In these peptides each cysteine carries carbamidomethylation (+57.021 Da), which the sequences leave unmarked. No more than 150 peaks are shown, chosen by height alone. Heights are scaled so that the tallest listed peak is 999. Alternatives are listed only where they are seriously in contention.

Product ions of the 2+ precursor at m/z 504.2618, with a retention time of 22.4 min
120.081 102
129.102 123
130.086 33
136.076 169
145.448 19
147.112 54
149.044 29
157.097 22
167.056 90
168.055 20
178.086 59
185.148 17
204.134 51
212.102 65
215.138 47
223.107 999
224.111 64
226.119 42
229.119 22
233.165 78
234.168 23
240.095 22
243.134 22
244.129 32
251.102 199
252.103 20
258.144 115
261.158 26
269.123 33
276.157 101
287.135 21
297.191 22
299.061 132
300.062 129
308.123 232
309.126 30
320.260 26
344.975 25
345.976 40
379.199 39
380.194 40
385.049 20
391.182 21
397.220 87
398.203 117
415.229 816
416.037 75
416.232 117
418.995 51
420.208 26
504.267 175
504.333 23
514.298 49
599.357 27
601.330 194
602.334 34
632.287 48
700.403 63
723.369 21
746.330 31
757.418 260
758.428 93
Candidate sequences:
#1 SYGVSVPNGK	almost certain
Modifications: none | Explained intensity: 69%
Ion assignments: y1-H2O at 129.10, y1-NH3 at 130.09, imm. Y at 136.08, y1 at 147.11, int. GV at 157.10, y2 at 204.13, int. PN at 212.10, a2 at 223.11, a2 isotope at 224.11, int. GVS-H2O at 226.12, int. GVS at 244.13, b2 at 251.10, b2 isotope at 252.10, int. PNG at 269.12, b3 at 308.12, b3 isotope at 309.13, y4-H2O at 397.22, y4-NH3 at 398.20, y4 at 415.23, y4 isotope at 416.23, y5 at 514.30, y6 at 601.33, y6 isotope at 602.33, y7 at 700.40, y8 at 757.42, y8 isotope at 758.43

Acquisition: Cleavage enzyme: trypsin. Instrument: Q Exactive HF, HCD.